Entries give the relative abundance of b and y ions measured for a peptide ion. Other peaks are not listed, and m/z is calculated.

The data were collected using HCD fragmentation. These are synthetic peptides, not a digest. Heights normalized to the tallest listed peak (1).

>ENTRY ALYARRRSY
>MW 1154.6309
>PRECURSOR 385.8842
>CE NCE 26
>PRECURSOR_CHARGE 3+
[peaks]
[182.081,0.105] <y1>,[185.128,0.127] <b2>,[404.730,0.253] <y6^2>,[444.270,0.210] <b7^2>,
[486.262,1.000] <y7^2>,[542.804,0.589] <y8^2>

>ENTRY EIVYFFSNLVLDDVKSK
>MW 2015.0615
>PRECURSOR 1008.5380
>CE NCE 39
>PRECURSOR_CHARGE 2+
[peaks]
[147.113,0.069] <y1>,[234.145,0.234] <y2>,[243.134,1.000] <b2>,[342.202,0.385] <b3>,
[362.240,0.250] <y3>,[461.308,0.186] <y4>,[505.266,0.060] <b4>,[576.335,0.160] <y5>,
[652.334,0.014] <b5>,[691.362,0.171] <y6>,[804.446,0.193] <y7>,[903.515,0.133] <y8>,
[1016.599,0.044] <y9>,[1130.642,0.030] <y10>,[1217.674,0.088] <y11>,[1364.742,0.081] <y12>,
[1511.810,0.039] <y13>,[1674.874,0.018] <y14>

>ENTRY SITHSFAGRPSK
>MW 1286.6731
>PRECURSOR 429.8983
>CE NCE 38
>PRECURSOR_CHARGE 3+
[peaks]
[147.113,0.122] <y1>,[201.123,0.187] <b2>,[220.119,0.011] <b4^2>,[234.145,0.065] <y2>,
[308.182,0.029] <y6^2>,[331.198,0.198] <y3>,[381.716,0.040] <y7^2>,[425.233,0.046] <y8^2>,
[439.230,0.024] <b4>,[493.762,0.153] <y9^2>,[544.320,0.286] <y5>,[615.357,0.469] <y6>,
[762.426,0.418] <y7>,[849.458,1.000] <y8>,[986.517,0.012] <y9>